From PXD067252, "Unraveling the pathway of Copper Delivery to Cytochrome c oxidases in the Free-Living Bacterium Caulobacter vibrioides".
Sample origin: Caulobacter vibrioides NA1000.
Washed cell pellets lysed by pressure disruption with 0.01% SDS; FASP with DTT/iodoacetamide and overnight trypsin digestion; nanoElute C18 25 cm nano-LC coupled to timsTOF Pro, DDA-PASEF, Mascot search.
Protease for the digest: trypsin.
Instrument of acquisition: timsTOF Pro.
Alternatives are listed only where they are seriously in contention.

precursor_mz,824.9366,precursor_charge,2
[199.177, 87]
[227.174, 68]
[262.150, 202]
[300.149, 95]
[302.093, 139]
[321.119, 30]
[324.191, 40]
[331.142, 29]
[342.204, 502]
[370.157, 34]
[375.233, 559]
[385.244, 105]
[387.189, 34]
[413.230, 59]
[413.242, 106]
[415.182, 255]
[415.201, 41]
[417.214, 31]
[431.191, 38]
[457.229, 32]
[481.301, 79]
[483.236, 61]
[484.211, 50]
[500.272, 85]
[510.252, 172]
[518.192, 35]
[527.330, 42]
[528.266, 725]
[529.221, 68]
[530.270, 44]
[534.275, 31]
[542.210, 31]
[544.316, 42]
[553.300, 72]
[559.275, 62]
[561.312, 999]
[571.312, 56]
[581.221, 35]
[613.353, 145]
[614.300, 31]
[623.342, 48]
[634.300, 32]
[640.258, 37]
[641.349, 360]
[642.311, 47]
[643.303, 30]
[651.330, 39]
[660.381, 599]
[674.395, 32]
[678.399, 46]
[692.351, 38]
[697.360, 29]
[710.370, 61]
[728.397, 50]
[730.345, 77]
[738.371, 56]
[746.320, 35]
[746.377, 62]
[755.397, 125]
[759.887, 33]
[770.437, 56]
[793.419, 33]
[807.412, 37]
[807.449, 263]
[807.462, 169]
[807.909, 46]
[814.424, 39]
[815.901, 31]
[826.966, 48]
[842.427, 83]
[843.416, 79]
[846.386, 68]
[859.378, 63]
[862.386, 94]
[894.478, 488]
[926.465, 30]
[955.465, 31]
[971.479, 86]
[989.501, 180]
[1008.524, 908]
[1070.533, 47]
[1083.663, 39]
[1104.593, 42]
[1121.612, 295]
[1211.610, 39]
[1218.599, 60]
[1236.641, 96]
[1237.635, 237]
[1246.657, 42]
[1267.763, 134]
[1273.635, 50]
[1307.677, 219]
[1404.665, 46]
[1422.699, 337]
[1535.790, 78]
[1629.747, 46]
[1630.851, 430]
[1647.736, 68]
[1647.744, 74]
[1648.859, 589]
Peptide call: LIDADLNSFVWLSR
P(correct): 0.99
PTMs: none
Elemental formula: C76H117N19O22
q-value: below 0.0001
Protein: Cytochrome b (CCNA_00506, A0A0H3C607)
Location: 373-386
Measured neutral mass: 1647.859 Da
Order not shown by the fragments: S13-R14
Explained peaks:
ion	m/z
a2	199.177
b2	227.174
y2	262.150
b3-H2O	324.191
b3	342.204
y3	375.233
a4	385.244
b4	413.242
IDAD internal	415.182
a5	500.272
b5-H2O	510.252
b5	528.266
y4	561.312
a6	613.353
b6-H2O	623.342
b6	641.349
y5	660.381
b7-NH3	738.371
b7	755.397
y13-NH3++	759.887
y6	807.449
a8	814.424
b8	842.427
y7	894.478
b9-H2O	971.479
b9	989.501
y8	1008.524
b10-H2O	1070.533
y9-NH3	1104.593
y9	1121.612
y10	1236.641
y11	1307.677
y12-H2O	1404.665
y12	1422.699
y13	1535.790
parent	1648.859